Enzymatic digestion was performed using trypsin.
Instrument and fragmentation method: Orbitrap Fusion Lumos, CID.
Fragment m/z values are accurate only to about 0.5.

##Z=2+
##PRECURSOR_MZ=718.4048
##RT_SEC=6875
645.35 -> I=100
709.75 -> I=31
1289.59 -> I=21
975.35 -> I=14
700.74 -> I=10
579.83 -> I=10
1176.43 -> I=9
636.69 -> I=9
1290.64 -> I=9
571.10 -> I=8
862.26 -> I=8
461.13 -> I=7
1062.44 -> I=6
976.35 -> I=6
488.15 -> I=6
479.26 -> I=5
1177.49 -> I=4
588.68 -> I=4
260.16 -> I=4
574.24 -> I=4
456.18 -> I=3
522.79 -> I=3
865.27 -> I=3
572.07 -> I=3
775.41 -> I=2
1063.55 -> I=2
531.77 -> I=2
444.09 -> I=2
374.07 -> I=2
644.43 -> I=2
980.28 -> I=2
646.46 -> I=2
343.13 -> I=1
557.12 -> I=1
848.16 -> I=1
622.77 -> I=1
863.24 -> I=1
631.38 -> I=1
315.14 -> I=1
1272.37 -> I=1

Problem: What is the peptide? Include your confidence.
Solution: (+229.16)-LLDFGSLSNLQ
Estimated confidence: firm

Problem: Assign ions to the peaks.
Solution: {"y2": 260.16, "a1": 315.14, "b1": 343.13, "y3": 374.07, "y4-17": 444.09, "b2": 456.18, "y4": 461.13, "b3": 571.10, "b3 13C": 572.07, "y5": 574.24, "b5": 775.41, "b6": 862.26, "b6 13C": 863.24, "y8": 865.27, "b7": 975.35, "b7 13C": 976.35, "b8": 1062.44, "b8 13C": 1063.55, "b9": 1176.43, "b9 13C": 1177.49, "b10": 1289.59, "b10 13C": 1290.64}

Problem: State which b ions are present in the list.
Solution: b1, b2, b3, b5, b6, b7, b8, b9 and b10.